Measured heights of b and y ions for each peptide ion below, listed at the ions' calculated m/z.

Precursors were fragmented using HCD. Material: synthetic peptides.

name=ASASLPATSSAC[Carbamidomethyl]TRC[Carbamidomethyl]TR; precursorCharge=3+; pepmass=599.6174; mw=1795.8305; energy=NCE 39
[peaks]
m/z 159.076 ab 13 id b2
m/z 175.119 ab 14 id y1
m/z 276.167 ab 2 id y2
m/z 317.146 ab 3 id b4
m/z 427.192 ab 1 id y6 2+
m/z 430.230 ab 1 id b5
m/z 436.197 ab 3 id y3
m/z 462.711 ab 2 id y7 2+
m/z 506.227 ab 2 id y8 2+
m/z 549.743 ab 4 id y9 2+
m/z 600.266 ab 10 id y10 2+
m/z 635.785 ab 16 id y11 2+
m/z 684.311 ab 100 id y12 2+
m/z 693.346 ab 1 id y5
m/z 740.853 ab 8 id y13 2+
m/z 784.369 ab 11 id y14 2+
m/z 819.888 ab 6 id y15 2+
m/z 863.404 ab 2 id y16 2+
m/z 1367.615 ab 1 id y12

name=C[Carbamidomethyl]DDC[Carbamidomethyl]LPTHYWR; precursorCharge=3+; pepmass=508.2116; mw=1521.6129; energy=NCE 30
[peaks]
m/z 175.119 ab 11 id y1
m/z 276.065 ab 31 id b2
m/z 331.164 ab 28 id y4 2+
m/z 361.198 ab 12 id y2
m/z 381.688 ab 11 id y5 2+
m/z 391.092 ab 35 id b3
m/z 430.214 ab 71 id y6 2+
m/z 486.756 ab 22 id y7 2+
m/z 524.262 ab 31 id y3
m/z 551.122 ab 8 id b4
m/z 566.771 ab 15 id y8 2+
m/z 624.285 ab 26 id y9 2+
m/z 661.320 ab 26 id y4
m/z 664.207 ab 4 id b5
m/z 681.798 ab 24 id y10 2+
m/z 762.368 ab 21 id y5
m/z 859.421 ab 100 id y6
m/z 972.505 ab 6 id y7

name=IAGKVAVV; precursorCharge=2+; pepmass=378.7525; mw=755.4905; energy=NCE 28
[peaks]
m/z 118.086 ab 54 id y1
m/z 185.128 ab 58 id b2
m/z 217.155 ab 15 id y2
m/z 242.150 ab 2 id b3
m/z 270.679 ab 2 id b6 2+
m/z 288.192 ab 2 id y3
m/z 320.213 ab 2 id b7 2+
m/z 322.211 ab 1 id y7 2+
m/z 370.245 ab 8 id b4
m/z 387.260 ab 6 id y4
m/z 469.313 ab 12 id b5
m/z 515.355 ab 6 id y5
m/z 540.350 ab 46 id b6
m/z 572.377 ab 73 id y6
m/z 639.419 ab 27 id b7
m/z 643.414 ab 100 id y7

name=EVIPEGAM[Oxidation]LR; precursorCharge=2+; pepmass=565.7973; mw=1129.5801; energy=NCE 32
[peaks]
m/z 175.119 ab 8 id y1
m/z 229.118 ab 76 id b2
m/z 288.203 ab 1 id y2
m/z 342.202 ab 3 id b3
m/z 395.200 ab 77 id y7 2+
m/z 435.238 ab 2 id y3
m/z 451.742 ab 5 id y8 2+
m/z 506.276 ab 2 id y4
m/z 563.297 ab 32 id y5
m/z 692.340 ab 24 id y6
m/z 789.392 ab 100 id y7
m/z 902.476 ab 5 id y8

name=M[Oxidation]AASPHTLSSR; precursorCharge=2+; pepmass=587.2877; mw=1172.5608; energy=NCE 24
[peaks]
m/z 175.119 ab 3 id y1
m/z 219.080 ab 49 id b2
m/z 262.151 ab 4 id y2
m/z 290.117 ab 30 id b3
m/z 349.183 ab 16 id y3
m/z 350.690 ab 2 id y6 2+
m/z 377.149 ab 43 id b4
m/z 399.217 ab 8 id y7 2+
m/z 442.733 ab 11 id y8 2+
m/z 462.267 ab 9 id y4
m/z 478.251 ab 24 id y9 2+
m/z 513.770 ab 2 id y10 2+
m/z 563.315 ab 16 id y5
m/z 611.261 ab 11 id b6
m/z 700.374 ab 9 id y6
m/z 712.308 ab 6 id b7
m/z 797.426 ab 100 id y7
m/z 825.392 ab 8 id b8
m/z 884.458 ab 53 id y8
m/z 912.424 ab 3 id b9
m/z 955.496 ab 28 id y9
m/z 999.456 ab 2 id b10
m/z 1026.533 ab 6 id y10

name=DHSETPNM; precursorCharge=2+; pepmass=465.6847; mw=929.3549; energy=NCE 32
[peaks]
m/z 150.058 ab 56 id y1
m/z 253.093 ab 100 id b2
m/z 264.101 ab 10 id y2
m/z 340.125 ab 23 id b3
m/z 361.154 ab 14 id y3
m/z 469.168 ab 45 id b4
m/z 570.215 ab 97 id b5
m/z 781.311 ab 11 id b7

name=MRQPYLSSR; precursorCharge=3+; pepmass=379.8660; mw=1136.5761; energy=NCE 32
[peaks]
m/z 175.119 ab 31 id y1
m/z 208.607 ab 10 id b3 2+
m/z 257.134 ab 4 id b4 2+
m/z 262.151 ab 11 id y2
m/z 288.149 ab 28 id b2
m/z 349.183 ab 72 id y3
m/z 416.207 ab 100 id b3
m/z 462.267 ab 78 id y4
m/z 503.775 ab 5 id y8 2+
m/z 513.260 ab 3 id b4
m/z 625.330 ab 10 id y5
m/z 676.324 ab 16 id b5
m/z 722.383 ab 1 id y6

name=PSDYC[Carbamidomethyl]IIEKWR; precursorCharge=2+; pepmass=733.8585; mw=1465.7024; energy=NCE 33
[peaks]
m/z 175.119 ab 32 id y1
m/z 185.092 ab 29 id b2
m/z 300.119 ab 93 id b3
m/z 361.198 ab 29 id y2
m/z 463.182 ab 26 id b4
m/z 489.293 ab 44 id y3
m/z 502.771 ab 12 id y7 2+
m/z 584.303 ab 32 id y8 2+
m/z 618.336 ab 60 id y4
m/z 623.213 ab 32 id b5
m/z 641.816 ab 34 id y9 2+
m/z 685.332 ab 57 id y10 2+
m/z 731.420 ab 100 id y5
m/z 736.297 ab 21 id b6
m/z 844.504 ab 70 id y6
m/z 849.381 ab 9 id b7
m/z 978.424 ab 6 id b8
m/z 1004.535 ab 89 id y7
m/z 1106.519 ab 3 id b9
m/z 1167.598 ab 50 id y8
m/z 1282.625 ab 49 id y9
m/z 1369.657 ab 60 id y10

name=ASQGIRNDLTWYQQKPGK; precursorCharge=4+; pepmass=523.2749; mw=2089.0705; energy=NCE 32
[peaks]
m/z 147.113 ab 25 id y1
m/z 159.076 ab 39 id b2
m/z 204.134 ab 15 id y2
m/z 301.187 ab 94 id y3
m/z 343.203 ab 7 id y6 2+
m/z 344.156 ab 5 id b4
m/z 379.201 ab 15 id y9 3+
m/z 421.709 ab 4 id b8 2+
m/z 424.735 ab 42 id y7 2+
m/z 429.282 ab 29 id y4
m/z 457.241 ab 4 id b5
m/z 493.253 ab 5 id y12 3+
m/z 517.775 ab 42 id y8 2+
m/z 545.286 ab 6 id y13 3+
m/z 557.341 ab 41 id y5
m/z 568.298 ab 34 id y9 2+
m/z 582.981 ab 6 id y14 3+
m/z 601.988 ab 60 id y15 3+
m/z 624.840 ab 6 id y10 2+
m/z 644.674 ab 31 id y16 3+
m/z 673.685 ab 22 id y17 3+
m/z 685.399 ab 67 id y6
m/z 727.385 ab 6 id b7
m/z 842.411 ab 13 id b8
m/z 848.462 ab 100 id y7
m/z 902.479 ab 14 id y15 2+
m/z 955.496 ab 6 id b9
m/z 1034.542 ab 33 id y8
m/z 1056.543 ab 8 id b10
m/z 1135.589 ab 8 id y9

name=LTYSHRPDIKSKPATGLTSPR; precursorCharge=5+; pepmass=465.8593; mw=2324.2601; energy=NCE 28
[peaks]
m/z 136.589 ab 3 id y2 2+
m/z 175.119 ab 10 id y1
m/z 180.106 ab 4 id y3 2+
m/z 215.139 ab 22 id b2
m/z 230.629 ab 12 id y4 2+
m/z 272.172 ab 46 id y2
m/z 287.171 ab 1 id y5 2+
m/z 324.163 ab 1 id b8 3+
m/z 359.204 ab 55 id y3
m/z 366.206 ab 1 id y7 2+
m/z 414.910 ab 1 id y12 3+
m/z 450.251 ab 4 id y9 2+
m/z 452.605 ab 51 id y13 3+
m/z 460.251 ab 100 id y4
m/z 485.741 ab 25 id b8 2+
m/z 532.295 ab 2 id b14 3+
m/z 565.977 ab 2 id b15 3+
m/z 573.336 ab 5 id y5
m/z 575.332 ab 2 id y16 3+
m/z 584.985 ab 37 id b16 3+
m/z 606.330 ab 1 id b10 2+
m/z 621.018 ab 3 id y17 3+
m/z 621.862 ab 4 id y12 2+
m/z 622.679 ab 17 id b17 3+
m/z 630.357 ab 7 id y6
m/z 650.029 ab 13 id y18 3+
m/z 656.362 ab 2 id b18 3+
m/z 678.404 ab 1 id y13 2+
m/z 713.894 ab 1 id b12 2+
m/z 731.405 ab 3 id y7
m/z 797.939 ab 1 id b14 2+
m/z 876.973 ab 5 id b16 2+
m/z 899.495 ab 3 id y9
m/z 970.474 ab 1 id b8

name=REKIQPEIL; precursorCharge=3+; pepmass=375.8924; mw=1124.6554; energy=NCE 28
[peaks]
m/z 132.102 ab 81 id y1
m/z 245.186 ab 3 id y2
m/z 286.151 ab 6 id b2
m/z 328.198 ab 4 id b5 2+
m/z 376.724 ab 18 id b6 2+
m/z 414.246 ab 8 id b3
m/z 441.246 ab 100 id b7 2+
m/z 497.788 ab 23 id b8 2+
m/z 527.330 ab 8 id b4
m/z 655.389 ab 50 id b5
m/z 881.484 ab 18 id b7

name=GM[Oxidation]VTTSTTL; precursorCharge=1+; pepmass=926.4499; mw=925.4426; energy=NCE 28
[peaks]
m/z 205.064 ab 81 id b2
m/z 233.150 ab 16 id y2
m/z 304.133 ab 66 id b3
m/z 334.197 ab 14 id y3
m/z 405.180 ab 100 id b4
m/z 421.229 ab 10 id y4
m/z 506.228 ab 60 id b5
m/z 522.277 ab 30 id y5
m/z 593.260 ab 47 id b6
m/z 694.308 ab 34 id b7
m/z 722.393 ab 13 id y7
m/z 795.355 ab 16 id b8

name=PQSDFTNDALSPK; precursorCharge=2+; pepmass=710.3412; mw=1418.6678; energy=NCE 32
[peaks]
m/z 147.113 ab 51 id y1
m/z 226.119 ab 100 id b2
m/z 244.166 ab 91 id y2
m/z 313.151 ab 20 id b3
m/z 331.198 ab 41 id y3
m/z 428.178 ab 17 id b4
m/z 515.319 ab 15 id y5
m/z 845.436 ab 25 id y8
m/z 992.505 ab 40 id y9
m/z 1107.532 ab 17 id y10
m/z 1194.564 ab 62 id y11
m/z 1322.622 ab 15 id y12

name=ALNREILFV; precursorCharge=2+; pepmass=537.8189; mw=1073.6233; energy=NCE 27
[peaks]
m/z 118.086 ab 11 id y1
m/z 185.128 ab 2 id b2
m/z 265.155 ab 44 id y2
m/z 292.661 ab 1 id b5 2+
m/z 349.203 ab 5 id b6 2+
m/z 378.239 ab 2 id y3
m/z 405.745 ab 5 id b7 2+
m/z 455.272 ab 1 id b4
m/z 479.279 ab 3 id b8 2+
m/z 491.323 ab 1 id y4
m/z 584.315 ab 4 id b5
m/z 697.399 ab 31 id b6
m/z 776.466 ab 1 id y6
m/z 810.483 ab 100 id b7
m/z 890.509 ab 6 id y7
m/z 957.552 ab 30 id b8